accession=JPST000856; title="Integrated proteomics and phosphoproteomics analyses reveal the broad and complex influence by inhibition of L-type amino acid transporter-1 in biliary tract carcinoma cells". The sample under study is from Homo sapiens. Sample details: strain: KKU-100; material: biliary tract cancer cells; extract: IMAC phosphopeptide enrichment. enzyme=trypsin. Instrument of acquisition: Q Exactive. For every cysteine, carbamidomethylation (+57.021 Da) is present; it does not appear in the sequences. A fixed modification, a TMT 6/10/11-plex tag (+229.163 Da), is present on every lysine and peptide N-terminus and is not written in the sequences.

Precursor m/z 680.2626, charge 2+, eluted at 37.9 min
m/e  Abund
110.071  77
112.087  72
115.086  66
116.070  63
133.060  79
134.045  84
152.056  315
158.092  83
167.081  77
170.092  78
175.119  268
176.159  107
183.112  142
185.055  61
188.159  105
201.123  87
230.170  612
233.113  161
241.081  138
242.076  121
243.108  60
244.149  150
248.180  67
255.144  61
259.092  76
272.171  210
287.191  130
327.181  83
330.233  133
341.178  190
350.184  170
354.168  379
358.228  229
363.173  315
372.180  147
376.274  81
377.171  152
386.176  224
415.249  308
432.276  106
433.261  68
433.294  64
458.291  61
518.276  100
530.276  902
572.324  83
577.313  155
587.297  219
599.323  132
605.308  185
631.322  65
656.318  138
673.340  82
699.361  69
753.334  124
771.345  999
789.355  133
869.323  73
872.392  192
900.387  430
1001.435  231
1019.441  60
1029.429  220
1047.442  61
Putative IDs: {"GAGDGS(+79.97)DEEVD": "99%"}
PTMs: phosphorylation on S6 | Bond coverage: 8 of 10 | From protein: Myosin-9 (MYH9, P35579) | Residues: 1938-1948 | Observed mass: 1358.511 Da | Peptide ends: one end was not made by the enzyme
Fragment matches:
134.045	y(1) +D
233.113	y(2) +V
287.191	b(1) +G
358.228	b(2) +A
415.249	b(3) +G
530.276	b(4) +D
587.297	b(5) +G
869.323	b(7) +S(+79.97)D
656.318	b(6)-98
771.345	b(7)-98
900.387	b(8)-98
1029.429	b(9)-98
330.233	a(2)
230.170	tag ion